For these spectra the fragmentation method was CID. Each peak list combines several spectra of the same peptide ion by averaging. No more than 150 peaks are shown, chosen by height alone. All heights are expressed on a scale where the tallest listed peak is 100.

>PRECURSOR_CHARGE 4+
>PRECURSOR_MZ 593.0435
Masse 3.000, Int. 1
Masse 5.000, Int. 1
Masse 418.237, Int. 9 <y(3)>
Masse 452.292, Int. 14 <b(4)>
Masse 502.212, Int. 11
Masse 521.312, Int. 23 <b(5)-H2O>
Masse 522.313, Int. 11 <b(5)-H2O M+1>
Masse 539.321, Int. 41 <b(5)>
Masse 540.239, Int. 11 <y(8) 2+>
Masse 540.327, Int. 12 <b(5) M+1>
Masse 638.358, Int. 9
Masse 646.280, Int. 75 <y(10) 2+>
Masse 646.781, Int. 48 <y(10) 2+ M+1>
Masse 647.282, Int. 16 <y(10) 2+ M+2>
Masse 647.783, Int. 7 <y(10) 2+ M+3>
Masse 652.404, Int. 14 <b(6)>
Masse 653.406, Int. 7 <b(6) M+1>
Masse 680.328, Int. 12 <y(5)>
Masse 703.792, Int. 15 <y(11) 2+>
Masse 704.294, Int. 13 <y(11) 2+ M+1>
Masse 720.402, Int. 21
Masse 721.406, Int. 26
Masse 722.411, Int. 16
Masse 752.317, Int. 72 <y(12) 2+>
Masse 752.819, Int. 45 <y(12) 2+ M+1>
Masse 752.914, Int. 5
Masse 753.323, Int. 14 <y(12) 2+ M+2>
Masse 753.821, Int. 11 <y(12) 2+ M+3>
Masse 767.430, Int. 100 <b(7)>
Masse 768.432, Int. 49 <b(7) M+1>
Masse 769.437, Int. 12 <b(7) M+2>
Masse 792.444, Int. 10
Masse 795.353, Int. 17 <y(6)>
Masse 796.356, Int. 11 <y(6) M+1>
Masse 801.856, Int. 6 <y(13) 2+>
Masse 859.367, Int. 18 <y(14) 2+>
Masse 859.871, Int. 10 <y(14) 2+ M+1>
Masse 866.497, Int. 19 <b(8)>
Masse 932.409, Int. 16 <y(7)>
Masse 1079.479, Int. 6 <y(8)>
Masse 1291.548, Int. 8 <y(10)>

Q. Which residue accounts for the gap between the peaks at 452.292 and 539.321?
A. Here the gap is 87.029, a match for serine (S) with its residue mass of 87.032.

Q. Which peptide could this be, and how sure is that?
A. {"RVPVSIDVPDPDFHDFDKDR": "99%"}

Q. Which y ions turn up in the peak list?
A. y3, y5, y6, y7, y8, y10, y11, y12, y13 and y14.

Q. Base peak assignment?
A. The annotation at m/z 767.430 is b(7), which stands for the first 7 residues (RVPVSID), charge 1+.